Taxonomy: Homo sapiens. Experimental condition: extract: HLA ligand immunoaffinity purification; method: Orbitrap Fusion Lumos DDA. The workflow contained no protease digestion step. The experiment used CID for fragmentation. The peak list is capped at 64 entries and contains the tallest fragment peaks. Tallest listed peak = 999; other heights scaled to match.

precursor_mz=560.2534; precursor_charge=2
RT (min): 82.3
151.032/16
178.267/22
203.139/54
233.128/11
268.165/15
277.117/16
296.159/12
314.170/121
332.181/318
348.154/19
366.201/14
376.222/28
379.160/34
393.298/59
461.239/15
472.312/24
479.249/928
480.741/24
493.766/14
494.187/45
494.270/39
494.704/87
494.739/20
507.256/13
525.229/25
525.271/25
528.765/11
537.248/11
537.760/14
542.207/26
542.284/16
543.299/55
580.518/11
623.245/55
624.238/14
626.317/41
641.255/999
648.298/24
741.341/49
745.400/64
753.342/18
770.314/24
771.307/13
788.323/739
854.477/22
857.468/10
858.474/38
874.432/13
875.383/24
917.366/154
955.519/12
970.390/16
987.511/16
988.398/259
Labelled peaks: y2 at 203.139; y3 at 332.181; y4 at 479.249; y5 at 626.317; y6 at 741.341; b3 at 379.160; b4 at 494.187; b5 at 641.255; b6 at 788.323; b7 at 917.366; b8 at 988.398; y3-H2O at 314.170; y4-H2O at 461.239; b5-H2O at 623.245; b6-H2O at 770.314; b8-H2O at 970.390; int(FE) at 277.117; int(FEA) at 348.154
Candidates, best first:
1. SYQDFFEAI | secure, 99%
Chemical formula: C53H70N10O17
Matched intensity: 82%
Cleavages seen: 6 of 8
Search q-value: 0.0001
From protein: Cyclic AMP-dependent transcription factor ATF-6 alpha (ATF6, P18850)
Organism: Homo sapiens
Order not fixed by the main ion series: S1-Q3